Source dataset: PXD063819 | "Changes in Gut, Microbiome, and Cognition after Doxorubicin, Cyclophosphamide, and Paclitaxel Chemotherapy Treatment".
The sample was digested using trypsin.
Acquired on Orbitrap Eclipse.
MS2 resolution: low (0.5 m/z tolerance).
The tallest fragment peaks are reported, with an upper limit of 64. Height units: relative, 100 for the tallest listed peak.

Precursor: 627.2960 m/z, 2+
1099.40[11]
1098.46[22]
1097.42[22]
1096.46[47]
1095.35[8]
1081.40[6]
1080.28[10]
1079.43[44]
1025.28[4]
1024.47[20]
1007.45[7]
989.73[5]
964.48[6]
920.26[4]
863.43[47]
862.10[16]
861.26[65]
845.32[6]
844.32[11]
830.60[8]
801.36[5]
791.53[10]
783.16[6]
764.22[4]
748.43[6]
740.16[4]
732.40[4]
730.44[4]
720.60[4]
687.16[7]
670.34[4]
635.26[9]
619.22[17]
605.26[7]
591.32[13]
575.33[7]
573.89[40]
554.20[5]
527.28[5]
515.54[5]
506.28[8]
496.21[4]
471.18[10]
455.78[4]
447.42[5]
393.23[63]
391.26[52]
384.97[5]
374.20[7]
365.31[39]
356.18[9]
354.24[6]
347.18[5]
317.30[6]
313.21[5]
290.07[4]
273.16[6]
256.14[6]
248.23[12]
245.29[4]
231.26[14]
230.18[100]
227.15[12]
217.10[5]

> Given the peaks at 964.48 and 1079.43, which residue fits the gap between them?
Observed 114.95, residue mass 115.03, matched to aspartate (D).

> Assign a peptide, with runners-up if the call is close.
(tmt)-YPEEDTDR
Probability: 99%

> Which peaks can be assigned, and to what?
y_7 = 861.26, b_1 = 393.23, y_3 = 391.26, b_5 = 863.43, b_7 = 1079.43, a_1 = 365.31, b_3 = 619.22, y_7 iso1 = 862.10, a_3 = 591.32, y_7-NH3 = 844.32, b_7 iso1 = 1080.28, y_5 = 635.26, y_4 = 506.28, y_3-NH3 = 374.20, y_2-NH3 = 273.16, b_4 = 748.43, b_6 = 964.48, y_6 = 764.22, y_2 = 290.07, b_4-H2O = 730.44

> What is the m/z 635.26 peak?
Identity of m/z 635.26: y_5 - the last 5 residues (EDTDR), charge 1+.

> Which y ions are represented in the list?
y2, y3, y4, y5, y6 and y7.

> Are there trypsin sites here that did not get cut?
No, none.

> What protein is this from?
Ketohexokinase (Khk, P97328), residues 23 to 30.